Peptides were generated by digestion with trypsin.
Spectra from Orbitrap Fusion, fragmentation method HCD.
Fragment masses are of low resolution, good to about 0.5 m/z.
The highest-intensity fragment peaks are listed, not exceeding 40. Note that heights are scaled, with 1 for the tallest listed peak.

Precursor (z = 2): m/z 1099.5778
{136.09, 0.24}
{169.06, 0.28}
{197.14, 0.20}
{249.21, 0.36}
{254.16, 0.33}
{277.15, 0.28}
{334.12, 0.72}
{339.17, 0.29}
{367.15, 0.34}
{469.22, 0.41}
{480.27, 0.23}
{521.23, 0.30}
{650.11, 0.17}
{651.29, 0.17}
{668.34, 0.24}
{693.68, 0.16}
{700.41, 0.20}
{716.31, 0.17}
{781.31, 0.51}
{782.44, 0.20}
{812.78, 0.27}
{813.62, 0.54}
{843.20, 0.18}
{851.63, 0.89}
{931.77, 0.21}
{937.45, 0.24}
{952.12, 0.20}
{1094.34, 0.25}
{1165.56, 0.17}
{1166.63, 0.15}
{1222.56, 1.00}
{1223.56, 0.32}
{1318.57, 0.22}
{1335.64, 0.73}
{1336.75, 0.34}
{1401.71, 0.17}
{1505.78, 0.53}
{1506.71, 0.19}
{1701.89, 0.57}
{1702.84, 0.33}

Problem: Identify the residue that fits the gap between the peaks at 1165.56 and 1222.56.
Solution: Observed difference: 57.00. Matching residue: glycine (G). Residue mass: 57.02.

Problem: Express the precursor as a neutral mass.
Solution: 2197.141 Da, calculated as (m/z − 1.00728) × 2.

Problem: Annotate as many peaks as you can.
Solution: 1222.56 y12, 851.63 y17^2, 1335.64 y13, 334.12 b3, 1701.89 y17, 1505.78 y15, 781.31 y7, 469.22 a4, 249.21 a2, 1336.75 y13 isotope, 1702.84 y17 isotope, 1223.56 y12 isotope, 521.23 y5, 277.15 b2, 937.45 y9, 136.09 imm Y, 668.34 y6 or y13^2, 1318.57 b13, 782.44 y7 isotope, 1506.71 y15 isotope, 1165.56 y11, 1166.63 y11 isotope

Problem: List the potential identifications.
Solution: IYGYPVGIIGNNGVLFSESAK
Probability correct: 99%
Competing matches: none found

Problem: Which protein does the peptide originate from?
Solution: Methylcrotonoyl-CoA carboxylase beta chain, mitochondrial (XELAEV_18010867mg, A0A974DX84), residues 361 to 381; the same sequence is also encoded elsewhere (other genes: 1).

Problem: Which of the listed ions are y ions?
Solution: y5, y7, y9, y11, y12, y13, y15 and y17.

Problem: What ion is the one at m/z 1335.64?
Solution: m/z 1335.64 corresponds to y13, i.e. the last 13 residues (IGNNGVLFSESAK), charge 1+.